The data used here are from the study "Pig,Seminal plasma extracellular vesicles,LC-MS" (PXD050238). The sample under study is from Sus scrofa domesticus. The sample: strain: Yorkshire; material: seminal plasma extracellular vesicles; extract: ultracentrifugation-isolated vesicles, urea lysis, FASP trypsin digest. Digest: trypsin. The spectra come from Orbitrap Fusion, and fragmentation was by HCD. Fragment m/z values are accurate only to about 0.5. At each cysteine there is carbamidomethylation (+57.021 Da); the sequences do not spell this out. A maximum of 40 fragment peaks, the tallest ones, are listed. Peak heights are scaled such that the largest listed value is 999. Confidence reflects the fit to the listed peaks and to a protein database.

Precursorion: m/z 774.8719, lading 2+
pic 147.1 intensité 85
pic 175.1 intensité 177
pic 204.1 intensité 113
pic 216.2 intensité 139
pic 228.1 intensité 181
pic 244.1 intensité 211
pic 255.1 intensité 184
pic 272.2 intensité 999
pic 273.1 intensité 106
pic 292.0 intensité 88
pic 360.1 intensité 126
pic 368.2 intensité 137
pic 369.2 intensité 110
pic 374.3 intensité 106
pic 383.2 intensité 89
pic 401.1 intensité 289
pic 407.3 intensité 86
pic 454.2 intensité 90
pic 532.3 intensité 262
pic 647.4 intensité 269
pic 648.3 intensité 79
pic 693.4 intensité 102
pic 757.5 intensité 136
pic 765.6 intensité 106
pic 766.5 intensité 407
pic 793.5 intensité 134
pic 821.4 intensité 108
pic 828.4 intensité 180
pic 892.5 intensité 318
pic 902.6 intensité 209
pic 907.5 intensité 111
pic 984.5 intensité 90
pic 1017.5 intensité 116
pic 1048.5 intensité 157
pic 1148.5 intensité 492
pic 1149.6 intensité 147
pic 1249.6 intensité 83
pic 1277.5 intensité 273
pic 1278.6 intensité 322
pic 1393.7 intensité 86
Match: RLFDDEASVDEPR
Match probability: 0.90
Next best: nothing close
Modified residues: none; Calculated mass: 1547.7216 Da; Precursor mass error: +4.9 ppm; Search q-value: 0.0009; Precursor neutral mass: 1547.729 Da; Order not shown by the fragments: R1-D4, E6-D10
What each peak is:
  175.1 y1
  255.1 y2-NH3
  272.2 y2
  383.2 y3-H2O
  401.1 y3
  532.3 b4
  647.4 b5
  648.3 b5+i
  902.6 y8
  1017.5 y9
  1148.5 b10
  1149.6 b10+i
  1249.6 a11
  1277.5 b11